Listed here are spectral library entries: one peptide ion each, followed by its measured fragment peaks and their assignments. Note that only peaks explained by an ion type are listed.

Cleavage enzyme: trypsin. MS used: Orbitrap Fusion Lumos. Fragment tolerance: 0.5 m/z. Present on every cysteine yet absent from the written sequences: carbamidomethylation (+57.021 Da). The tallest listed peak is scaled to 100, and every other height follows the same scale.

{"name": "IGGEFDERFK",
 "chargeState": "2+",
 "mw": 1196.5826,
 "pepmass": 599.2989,
 "masses": [171.13,228.23,329.21,357.29,421.43,450.35,485.73,514.50,542.98,579.40,590.23,619.35,694.41,824.52,841.45,904.49,970.54,1027.55,1051.56,1066.54,1084.54],
 "heights": [6,5,6,7,8,6,11,33,79,23,21,5,25,7,44,6,10,33,6,11,100],
 "annotation": ["b2","b3","a4","b4","y6 2+","y3","y7 2+","y8 2+","y9 2+","y4","precursor-H2O 2+","b6","y5","y6-NH3","y6","b8","y7","y8","b9","y9-H2O","y9"]}
Conf.: near certain

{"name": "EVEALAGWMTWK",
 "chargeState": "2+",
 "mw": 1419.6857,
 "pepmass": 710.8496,
 "masses": [201.33,211.35,229.32,333.42,340.33,358.32,411.34,429.36,434.39,514.41,524.37,542.37,547.41,565.39,595.39,652.40,733.44,751.47,808.53,861.49,879.50,992.55,1063.60,1174.62,1192.69],
 "heights": [24,8,9,10,21,10,25,12,16,5,7,5,5,15,4,3,3,13,67,5,100,46,41,7,52],
 "annotation": ["a2","b2-H2O","b2","y2","b3-H2O","b3","b4-H2O","b4","y3","a5","b5-H2O","b5","y4-H2O","y4","b6-H2O","b7-H2O","y5-H2O","y5","y6","y7-H2O","y7","y8","y9","y10-H2O","y10"]}
Conf.: near certain

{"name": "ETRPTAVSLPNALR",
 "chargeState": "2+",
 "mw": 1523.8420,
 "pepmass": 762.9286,
 "masses": [175.21,387.36,553.42,570.26,647.85,656.49,698.73,753.88,770.60,842.48,869.63,927.56,940.62,955.56,1138.70,1237.70,1322.75,1350.74],
 "heights": [7,12,8,13,6,7,100,37,11,12,13,9,13,26,58,8,10,16],
 "annotation": ["y1","b3","y5-NH3","y5 or y11 2+","y12 2+","b6","y13 2+","precursor-H2O 2+","y7","b8","y8","a9","y9","b9","y11","b12","a13","b13"]}
Conf.: near certain

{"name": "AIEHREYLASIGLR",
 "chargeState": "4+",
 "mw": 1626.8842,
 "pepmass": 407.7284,
 "masses": [157.11,175.11,185.11,345.27,368.90,450.20,458.33,506.94,542.51,545.36,577.05,585.70,736.40,899.55,1012.63,1083.67],
 "heights": [14,16,8,100,11,60,20,62,38,14,34,11,6,26,12,7],
 "annotation": ["a2 or y1-H2O","y1","b2","y3","b6 2+","b7 2+","y4","b8 2+","b9 2+","y5","b10-H2O 2+","b10 2+","b6","b7","b8","b9"]}
Conf.: near certain